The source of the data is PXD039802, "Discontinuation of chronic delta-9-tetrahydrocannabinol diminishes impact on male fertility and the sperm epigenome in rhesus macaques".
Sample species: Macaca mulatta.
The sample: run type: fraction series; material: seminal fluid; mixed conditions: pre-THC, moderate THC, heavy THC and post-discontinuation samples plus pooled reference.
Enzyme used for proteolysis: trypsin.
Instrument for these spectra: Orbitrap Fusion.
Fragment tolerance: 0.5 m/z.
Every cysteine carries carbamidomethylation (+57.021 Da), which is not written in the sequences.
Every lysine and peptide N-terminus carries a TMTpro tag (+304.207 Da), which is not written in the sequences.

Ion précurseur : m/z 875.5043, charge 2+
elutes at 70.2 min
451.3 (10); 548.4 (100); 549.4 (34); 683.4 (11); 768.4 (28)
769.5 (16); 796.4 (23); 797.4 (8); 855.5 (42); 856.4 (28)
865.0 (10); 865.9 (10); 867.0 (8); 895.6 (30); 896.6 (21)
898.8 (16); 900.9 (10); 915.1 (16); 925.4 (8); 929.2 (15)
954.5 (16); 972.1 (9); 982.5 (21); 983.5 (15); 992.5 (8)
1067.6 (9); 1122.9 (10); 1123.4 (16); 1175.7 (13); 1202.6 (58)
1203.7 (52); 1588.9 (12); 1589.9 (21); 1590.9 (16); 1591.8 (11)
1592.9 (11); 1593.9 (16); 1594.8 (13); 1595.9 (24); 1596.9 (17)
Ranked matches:
- GGYTLVSGYPK	99%
Mods: only the fixed ones; Elemental formula: C69[13C]14H130N14[15N]4O22; Mass error: -1.0 ppm; Intensity explained: 64%; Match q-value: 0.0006; Neutral mass: 1748.994 Da; Order not shown by the fragments: G1-T4, G8-Y9
Assignments:
y1	451.3
y2	548.4
y2 M+1	549.4
b4	683.4
y4	768.4
y4 M+1	769.5
b5	796.4
b5 M+1	797.4
y5	855.5
y5 M+1	856.4
b6	895.6
b6 M+1	896.6
y6	954.5
b7	982.5
b7 M+1	983.5
y7	1067.6
b9	1202.6
b9 M+1	1203.7